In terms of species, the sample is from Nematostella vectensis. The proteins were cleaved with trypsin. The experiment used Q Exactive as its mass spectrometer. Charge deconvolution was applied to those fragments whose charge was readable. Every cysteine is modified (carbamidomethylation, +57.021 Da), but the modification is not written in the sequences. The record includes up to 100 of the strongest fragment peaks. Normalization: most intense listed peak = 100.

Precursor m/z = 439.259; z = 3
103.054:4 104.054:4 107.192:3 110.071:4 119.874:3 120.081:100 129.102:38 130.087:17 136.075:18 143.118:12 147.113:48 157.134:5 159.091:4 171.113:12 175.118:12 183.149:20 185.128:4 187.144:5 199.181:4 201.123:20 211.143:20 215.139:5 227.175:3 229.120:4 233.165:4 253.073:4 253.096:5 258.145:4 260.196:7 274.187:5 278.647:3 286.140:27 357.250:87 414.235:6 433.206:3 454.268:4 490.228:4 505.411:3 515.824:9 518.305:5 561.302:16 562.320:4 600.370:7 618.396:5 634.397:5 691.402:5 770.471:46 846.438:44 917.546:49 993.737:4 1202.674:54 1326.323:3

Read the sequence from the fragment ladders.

Taking the precursor at m/z 439.259 with its charge of 3+, we get a neutral mass of 1314.755 Da.

Beginning at water plus a proton (19.018), read the y ions from the C-terminus:
y1 147.113: +128.095 = K
y2 260.196: +113.083 = L/I
y3 357.250: +97.054 = P
y5 600.370: +243.120 = a gap (could be D + K, or G + W, or R + S, in either order)
y7 770.471: +170.101 = a gap (could be A + V, or G + L/I, in either order)
y8 917.546: +147.075 = F
y? 1202.674: +285.128 = a gap (could be E + R, or V + W, in either order)
The last y ion falls 113.09 short of MH+, which corresponds to L/I

In the b series, reading runs from the N-terminus and begins at a proton (1.007):
b2 171.113: +170.106 = a gap (could be A + V, or G + L/I, in either order)
b3 286.140: +115.027 = D

Between the cleavages of b 171.113 and y 1202.674, by the precursor mass: 57.02 = G
Between the cleavages of b 286.140 and y 917.546, by the precursor mass: 113.08 = L/I

That gives LGDLF[gap 170.101][gap 243.120]PLK; these steps do not settle the rest. L is written for L/I.

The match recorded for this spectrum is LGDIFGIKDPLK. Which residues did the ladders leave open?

- GI: calculated 170.106, observed 170.101
- KD: calculated 243.122, observed 243.120
Peptide mass: 1314.755 Da (calculated).

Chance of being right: 0.99
Fragment annotation:
imm(F)	120.081
y1-H2O	129.102
y1-NH3	130.087
a2	143.118
y1	147.113
b2	171.113
PL-CO internal	183.149
DI-CO internal	201.123
PL internal	211.143
DI internal	229.120
a3	258.145
y2	260.196
b3	286.140
y3	357.250
b8-NH3++	414.235
GDIF internal	433.206
y4-H2O	454.268
y5	600.370
y7	770.471
y8	917.546
y11	1202.674